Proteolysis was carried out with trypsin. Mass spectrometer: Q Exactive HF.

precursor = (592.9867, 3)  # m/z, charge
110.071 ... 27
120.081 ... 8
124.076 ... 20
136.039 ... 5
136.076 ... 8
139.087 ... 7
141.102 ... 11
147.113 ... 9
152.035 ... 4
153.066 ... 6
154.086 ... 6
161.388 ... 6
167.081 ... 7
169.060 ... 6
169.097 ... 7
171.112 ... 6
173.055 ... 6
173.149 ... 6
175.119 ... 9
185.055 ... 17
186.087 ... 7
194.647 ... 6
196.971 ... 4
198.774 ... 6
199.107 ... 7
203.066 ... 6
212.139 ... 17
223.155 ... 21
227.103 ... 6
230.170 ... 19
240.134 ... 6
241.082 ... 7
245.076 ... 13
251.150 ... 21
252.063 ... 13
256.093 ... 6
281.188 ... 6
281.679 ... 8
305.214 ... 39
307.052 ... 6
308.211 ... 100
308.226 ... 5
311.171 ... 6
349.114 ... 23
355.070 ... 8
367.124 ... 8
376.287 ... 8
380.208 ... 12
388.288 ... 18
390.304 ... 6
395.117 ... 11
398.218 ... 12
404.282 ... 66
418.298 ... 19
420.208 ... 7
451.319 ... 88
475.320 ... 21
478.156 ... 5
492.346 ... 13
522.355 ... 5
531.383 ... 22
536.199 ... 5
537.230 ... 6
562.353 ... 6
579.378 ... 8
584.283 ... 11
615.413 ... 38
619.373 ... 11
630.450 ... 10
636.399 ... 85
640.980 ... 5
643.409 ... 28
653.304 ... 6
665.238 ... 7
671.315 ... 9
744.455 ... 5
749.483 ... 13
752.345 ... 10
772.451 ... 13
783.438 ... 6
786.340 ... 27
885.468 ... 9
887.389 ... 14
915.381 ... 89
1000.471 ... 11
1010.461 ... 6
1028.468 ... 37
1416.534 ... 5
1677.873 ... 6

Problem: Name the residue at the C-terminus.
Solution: K (lysine).

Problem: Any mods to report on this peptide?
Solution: Yes. On the peptide: a TMTpro tag on K13.

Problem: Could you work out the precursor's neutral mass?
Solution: With 1.00728 as the proton mass, (m/z − 1.00728) × 3 = 1775.938 Da.

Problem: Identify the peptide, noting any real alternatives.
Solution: HIFGESDELIGQK(tmtpro) (99%)

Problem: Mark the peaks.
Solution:
y1 +K(tmtpro)	451.319
y2 +Q	579.378
y3 +G	636.399
y4 +I	749.483
b2 +HI	251.150
b3 +F	398.218
b5 +GE	584.283
b6 +S	671.315
b7 +D	786.340
b8 +E	915.381
b9 +L	1028.468
y2-NH3	562.353
y2-NH3^2+	281.679
y3-NH3	619.373
b3-H2O	380.208
b6-H2O	653.304
b9-H2O	1010.461
a2	223.155
a8	887.389
a9	1000.471
imm. H	110.071
imm. F	120.081
cleaved tag	305.214

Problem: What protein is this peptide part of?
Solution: Triosephosphate isomerase (Tpi1, P48500), residues 101 to 113 (shared; other genes: 2).

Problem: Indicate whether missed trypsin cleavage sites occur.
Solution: No missed sites.